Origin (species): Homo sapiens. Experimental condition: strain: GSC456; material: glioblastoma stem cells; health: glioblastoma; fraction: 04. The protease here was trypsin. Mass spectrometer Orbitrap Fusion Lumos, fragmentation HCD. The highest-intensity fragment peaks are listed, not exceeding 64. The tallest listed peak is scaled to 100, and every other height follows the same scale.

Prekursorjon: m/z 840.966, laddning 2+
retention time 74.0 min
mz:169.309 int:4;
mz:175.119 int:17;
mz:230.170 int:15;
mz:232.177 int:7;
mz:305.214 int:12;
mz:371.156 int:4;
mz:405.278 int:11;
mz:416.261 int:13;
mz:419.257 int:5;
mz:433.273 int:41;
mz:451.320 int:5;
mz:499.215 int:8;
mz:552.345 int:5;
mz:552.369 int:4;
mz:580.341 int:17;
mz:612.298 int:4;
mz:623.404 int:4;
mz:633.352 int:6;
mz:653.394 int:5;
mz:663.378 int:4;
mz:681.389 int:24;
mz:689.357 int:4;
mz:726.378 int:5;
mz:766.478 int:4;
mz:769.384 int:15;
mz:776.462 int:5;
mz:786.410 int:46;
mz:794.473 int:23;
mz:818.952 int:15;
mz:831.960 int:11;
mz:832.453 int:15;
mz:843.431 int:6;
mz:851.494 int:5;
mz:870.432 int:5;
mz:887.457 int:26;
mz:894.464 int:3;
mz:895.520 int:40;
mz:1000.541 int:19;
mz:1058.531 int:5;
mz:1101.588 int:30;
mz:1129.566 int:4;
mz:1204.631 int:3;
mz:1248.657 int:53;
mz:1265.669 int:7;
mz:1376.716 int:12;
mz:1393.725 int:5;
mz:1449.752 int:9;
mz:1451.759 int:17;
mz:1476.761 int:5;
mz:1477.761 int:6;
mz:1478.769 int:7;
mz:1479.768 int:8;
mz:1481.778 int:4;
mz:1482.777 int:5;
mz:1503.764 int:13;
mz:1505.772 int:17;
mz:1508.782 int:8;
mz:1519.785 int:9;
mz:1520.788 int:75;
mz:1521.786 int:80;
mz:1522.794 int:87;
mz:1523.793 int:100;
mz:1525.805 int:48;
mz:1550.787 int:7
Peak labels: y1 (175.119), y3 (416.261), y6 (689.357), y7 (786.410), y8 (887.457), y9 (1000.541), y10 (1101.588), y11 (1248.657), b1 (433.273), b2 (580.341), b3 (681.389), b4 (794.473), b5 (895.520), b9 (1265.669), b10 (1393.725), y7-NH3 (769.384), y8-NH3 (870.432), b3-H2O (663.378), b4-H2O (776.462), a1 (405.278), a2 (552.345), a3 (653.394), a4 (766.478), prec-H2O++ (831.960), prec-NH3++ (832.453), PGSE internal (371.156), PGSEQ internal (499.215), PGSEQI internal (612.298), intact tag (305.214)
Leading candidate: (+304.21)-QFTITPGSEQIR [0.99]
Elemental formula: C68[13C]7H122N18[15N]2O23
Theoretical neutral mass: 1679.9167 Da
Backbone bonds with an ion: 9 of 11
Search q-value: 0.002
Measured neutral mass: 1679.917 Da
Specificity: one end was not made by the enzyme